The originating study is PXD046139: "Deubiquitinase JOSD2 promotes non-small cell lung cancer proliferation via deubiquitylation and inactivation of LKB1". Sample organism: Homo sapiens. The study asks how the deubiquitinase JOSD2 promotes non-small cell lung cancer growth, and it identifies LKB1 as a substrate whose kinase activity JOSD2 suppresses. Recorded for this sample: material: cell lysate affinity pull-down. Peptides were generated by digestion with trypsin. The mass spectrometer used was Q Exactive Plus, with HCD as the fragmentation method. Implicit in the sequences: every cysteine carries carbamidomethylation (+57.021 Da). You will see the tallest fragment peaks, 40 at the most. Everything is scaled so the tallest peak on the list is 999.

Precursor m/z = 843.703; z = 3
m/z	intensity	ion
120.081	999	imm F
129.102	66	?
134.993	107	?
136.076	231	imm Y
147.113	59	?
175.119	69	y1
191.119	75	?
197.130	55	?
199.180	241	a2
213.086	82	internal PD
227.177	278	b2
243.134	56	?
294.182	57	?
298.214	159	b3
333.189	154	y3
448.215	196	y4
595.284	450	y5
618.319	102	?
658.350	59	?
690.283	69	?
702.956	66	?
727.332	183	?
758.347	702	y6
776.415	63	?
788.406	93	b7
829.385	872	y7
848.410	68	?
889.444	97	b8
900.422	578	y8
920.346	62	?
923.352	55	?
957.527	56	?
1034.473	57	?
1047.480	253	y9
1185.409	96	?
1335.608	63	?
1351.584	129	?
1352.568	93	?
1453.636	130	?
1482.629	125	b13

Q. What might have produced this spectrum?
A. LLAPDMFTESDDM[+15.9949]FAAYFDSAR, 85%; else LLAPDM[+15.9949]FTESDDMFAAYFDSAR, 10%
The peaks do not settle the modification site.

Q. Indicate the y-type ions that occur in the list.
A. y1, y3, y4, y5, y6, y7, y8 and y9.